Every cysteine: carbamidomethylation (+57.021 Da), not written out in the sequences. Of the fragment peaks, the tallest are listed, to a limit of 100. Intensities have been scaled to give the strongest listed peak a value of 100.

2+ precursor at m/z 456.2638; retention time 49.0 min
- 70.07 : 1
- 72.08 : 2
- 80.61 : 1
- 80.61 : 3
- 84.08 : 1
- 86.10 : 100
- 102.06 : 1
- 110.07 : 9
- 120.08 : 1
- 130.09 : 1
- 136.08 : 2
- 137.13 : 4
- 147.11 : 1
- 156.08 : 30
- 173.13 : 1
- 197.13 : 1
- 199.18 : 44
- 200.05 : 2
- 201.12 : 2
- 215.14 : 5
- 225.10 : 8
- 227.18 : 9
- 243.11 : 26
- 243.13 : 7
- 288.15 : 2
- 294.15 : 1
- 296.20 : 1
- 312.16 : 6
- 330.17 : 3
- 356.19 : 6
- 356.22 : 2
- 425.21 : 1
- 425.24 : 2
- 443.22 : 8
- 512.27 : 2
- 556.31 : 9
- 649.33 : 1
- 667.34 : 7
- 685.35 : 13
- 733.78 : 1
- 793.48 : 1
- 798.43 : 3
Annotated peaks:
y(1) +H 156.08
y(2) +S 243.11
y(3) +L 356.19
y(4) +S 443.22
y(5) +L 556.31
y(6) +E 685.35
y(7) +I 798.43
b(2) +II 227.18
b(3) +E 356.22
y(2)-H2O 225.10
y(4)-H2O 425.21
y(6)-H2O 667.34
a(2) 199.18
int LS-CO 173.13
int LS 201.12
int IE-CO 215.14
int IE 243.13
int SLS 288.15
int ELS-H2O 312.16
int ELS 330.17
imm. L/I 86.10
imm. E 102.06
imm. H 110.07
Best candidate: IIELSLSH, probability 99%
Modifications: none; Theoretical neutral mass: 910.5124 Da; Intensity explained: 91%; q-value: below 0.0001; From protein: Tetratricopeptide repeat protein (FUT82_07230, A0A0B7GUI4); Location: 216-223; Measured neutral mass: 910.513 Da; Stretches of unproven order: none

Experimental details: The sample: organism: Treponema phagedenis; material: cell pellet. Peptides were generated by digestion with trypsin. The mass spectrometer was Q Exactive.